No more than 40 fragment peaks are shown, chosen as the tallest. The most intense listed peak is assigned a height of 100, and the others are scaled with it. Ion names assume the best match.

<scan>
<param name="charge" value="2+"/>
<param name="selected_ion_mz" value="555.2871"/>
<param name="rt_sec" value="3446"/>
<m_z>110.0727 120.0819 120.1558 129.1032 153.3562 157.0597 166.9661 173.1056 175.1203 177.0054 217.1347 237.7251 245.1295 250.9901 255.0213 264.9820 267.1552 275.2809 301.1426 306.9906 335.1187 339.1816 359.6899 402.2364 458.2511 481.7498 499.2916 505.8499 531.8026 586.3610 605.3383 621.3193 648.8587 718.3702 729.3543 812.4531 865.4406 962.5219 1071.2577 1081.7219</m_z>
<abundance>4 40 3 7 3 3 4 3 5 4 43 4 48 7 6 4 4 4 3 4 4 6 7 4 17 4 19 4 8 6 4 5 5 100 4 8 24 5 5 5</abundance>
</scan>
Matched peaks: 175.1203 (y1+) | 458.2511 (y3+) | 621.3193 (y4+) | 718.3702 (y5+) | 359.6899 (y5++) | 865.4406 (y6+) | 481.7498 (y7++) | 245.1295 (b2+) | 217.1347 (a2+) | 120.0819 (immonium F)
Top candidate: FPFPYPWR (confident)
Mods: none; Elemental formula: C59H72N12O10; Calculated monoisotopic mass: 1108.5494 Da; Share of listed intensity explained: 66%; Protein: Bombesin receptor-activated protein C6orf89 (C6orf89, Q6UWU4); Residues: 226-233; Organism: Homo sapiens

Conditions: Organism(s): Homo sapiens. Fragmented by HCD.